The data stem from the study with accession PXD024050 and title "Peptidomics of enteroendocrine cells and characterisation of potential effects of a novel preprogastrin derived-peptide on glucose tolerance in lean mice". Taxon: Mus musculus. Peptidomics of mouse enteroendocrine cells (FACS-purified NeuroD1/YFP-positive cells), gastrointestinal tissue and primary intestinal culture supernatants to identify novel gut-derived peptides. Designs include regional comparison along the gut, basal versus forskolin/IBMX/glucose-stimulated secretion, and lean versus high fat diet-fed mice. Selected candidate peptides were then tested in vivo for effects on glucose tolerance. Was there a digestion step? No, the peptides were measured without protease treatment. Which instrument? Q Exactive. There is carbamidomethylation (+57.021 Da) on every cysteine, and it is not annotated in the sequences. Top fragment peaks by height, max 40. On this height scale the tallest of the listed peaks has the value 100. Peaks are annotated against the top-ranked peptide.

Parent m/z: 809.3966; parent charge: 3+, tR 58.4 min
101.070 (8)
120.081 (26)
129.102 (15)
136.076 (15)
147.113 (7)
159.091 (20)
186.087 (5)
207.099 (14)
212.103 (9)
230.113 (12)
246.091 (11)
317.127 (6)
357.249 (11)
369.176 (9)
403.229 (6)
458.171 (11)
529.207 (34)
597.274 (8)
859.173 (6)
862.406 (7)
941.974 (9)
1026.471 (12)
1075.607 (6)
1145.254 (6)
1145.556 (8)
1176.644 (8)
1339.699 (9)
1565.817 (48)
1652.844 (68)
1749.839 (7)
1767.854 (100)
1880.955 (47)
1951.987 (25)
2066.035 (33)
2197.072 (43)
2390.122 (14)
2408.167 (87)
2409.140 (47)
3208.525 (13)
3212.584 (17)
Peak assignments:
147.113: y1
357.249: y3
1075.607: y8
1176.644: y9
1565.817: y12
1652.844: y13
1767.854: y14
1880.955: y15
1951.987: y16
2066.035: y17
2197.072: y18
230.113: b2
129.102: y1-H2O
212.103: b2-H2O
458.171: b4-NH3
529.207: b5-NH3
1026.471: b17-H2O 2+
101.070: a1
186.087: internal NA
246.091: internal MN
317.127: internal MNA
136.076: immonium Y
159.091: immonium W
Potential peptides:
#1 QTMNAIDSPEYTWVRYNPLK, probability 99%
Calculated monoisotopic mass: 2425.1736 Da
Backbone bonds with an ion: 11 of 19
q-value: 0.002
Taxon: Mus musculus